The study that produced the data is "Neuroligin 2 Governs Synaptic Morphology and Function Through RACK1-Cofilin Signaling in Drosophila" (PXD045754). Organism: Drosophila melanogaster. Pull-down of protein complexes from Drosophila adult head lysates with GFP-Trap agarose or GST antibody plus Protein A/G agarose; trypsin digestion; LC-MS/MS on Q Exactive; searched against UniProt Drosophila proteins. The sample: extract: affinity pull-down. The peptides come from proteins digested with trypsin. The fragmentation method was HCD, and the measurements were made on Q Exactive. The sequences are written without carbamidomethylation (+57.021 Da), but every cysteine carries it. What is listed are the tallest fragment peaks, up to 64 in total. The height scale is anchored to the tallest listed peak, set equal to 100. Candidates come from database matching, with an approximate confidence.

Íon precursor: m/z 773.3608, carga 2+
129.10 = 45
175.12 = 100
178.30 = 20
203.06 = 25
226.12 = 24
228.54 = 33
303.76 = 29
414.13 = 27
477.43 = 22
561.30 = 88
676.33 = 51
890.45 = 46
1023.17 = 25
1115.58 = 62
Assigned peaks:
* 175.12 = y_1
* 561.30 = y_5
* 1115.58 = y_10
* 676.33 = y_6
* 890.45 = y_8
* 414.13 = b_4-NH3
* 203.06 = b_2
* 226.12 = internal-PQ
Putative IDs:
1. SDNNPQTIDTGIDR: 90%
Modified residues: none
Calculated monoisotopic mass: 1544.7067 Da
Error: +0.2 ppm
Bond coverage: 6 of 13
Neutral mass: 1544.707 Da
Order not fixed by the main ion series: S1-D2, P5-Q6, T7-I8, T10-D13